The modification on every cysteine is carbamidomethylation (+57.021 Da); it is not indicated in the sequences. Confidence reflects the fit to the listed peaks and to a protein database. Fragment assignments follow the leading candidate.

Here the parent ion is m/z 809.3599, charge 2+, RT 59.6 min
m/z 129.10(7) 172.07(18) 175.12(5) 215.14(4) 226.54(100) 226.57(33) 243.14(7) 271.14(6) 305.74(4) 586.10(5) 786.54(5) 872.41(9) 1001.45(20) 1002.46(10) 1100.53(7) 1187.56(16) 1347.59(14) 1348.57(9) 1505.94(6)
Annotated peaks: 175.12 = y1 +R, 872.41 = y6, 1001.45 = y7 +E, 1100.53 = y8 +V, 1187.56 = y9 +S, 1347.59 = y10 +C, 172.07 = b2 +GN, 271.14 = b3 +V, 243.14 = a3
Peptide call: GNVCSVEFNCLYR, 0.99
Modifications: only the fixed ones
Chemical formula: C68H104N20O22S2
Matched intensity: 36%
Bonds covered: 7 of 12
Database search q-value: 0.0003
Stretches of unproven order: G1-N2, F8-Y12

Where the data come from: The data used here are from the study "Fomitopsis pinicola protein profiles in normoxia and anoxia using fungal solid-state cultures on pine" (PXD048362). The specimen is from Fomitopsis pinicola. The sample was digested using trypsin. Source instrument: Orbitrap Exploris 480.